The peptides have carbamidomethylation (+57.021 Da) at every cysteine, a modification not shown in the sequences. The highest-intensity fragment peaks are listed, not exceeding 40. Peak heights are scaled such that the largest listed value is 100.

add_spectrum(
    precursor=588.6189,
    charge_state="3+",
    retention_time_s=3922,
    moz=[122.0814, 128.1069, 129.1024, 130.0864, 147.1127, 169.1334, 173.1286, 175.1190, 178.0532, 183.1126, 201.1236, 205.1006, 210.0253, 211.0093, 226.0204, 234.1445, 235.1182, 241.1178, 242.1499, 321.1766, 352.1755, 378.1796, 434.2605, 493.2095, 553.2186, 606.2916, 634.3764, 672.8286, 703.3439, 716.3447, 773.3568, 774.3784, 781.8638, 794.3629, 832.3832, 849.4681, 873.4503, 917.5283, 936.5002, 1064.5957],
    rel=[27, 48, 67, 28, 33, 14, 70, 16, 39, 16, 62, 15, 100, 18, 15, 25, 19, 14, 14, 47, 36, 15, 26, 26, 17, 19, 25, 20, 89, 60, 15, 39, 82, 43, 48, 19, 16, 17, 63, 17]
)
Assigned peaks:
y1 +K	147.11
y3 +AC	378.18
y4 +D	493.21
y5 +I	606.29
y6 +P	703.34
y6^2	352.18
y7 +A	774.38
y8 +V	873.45
b2 +LQ	242.15
b7	794.36
y1-18	129.10
y1-17	130.09
internal PHCSA	553.22
What it could be: {"LQPHCSAPVAPIDACK": "90%"}
Chemical formula: C75H122N22O23S2
Calculated mass: 1762.8495 Da
Explained intensity: 32%
Cleavages seen: 9 of 15
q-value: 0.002
Source protein: Hemolectin (Hml, Q9U5D0)
Precursor neutral mass: 1762.835 Da
Order not shown by the fragments: L1-Q2, P3-A7, A14-C15

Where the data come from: Sample species: Drosophila melanogaster. Sample conditions: material: whole larvae lysate; extract: anti-Myc immunoprecipitation. Proteins were proteolysed with trypsin. MS used: Q Exactive.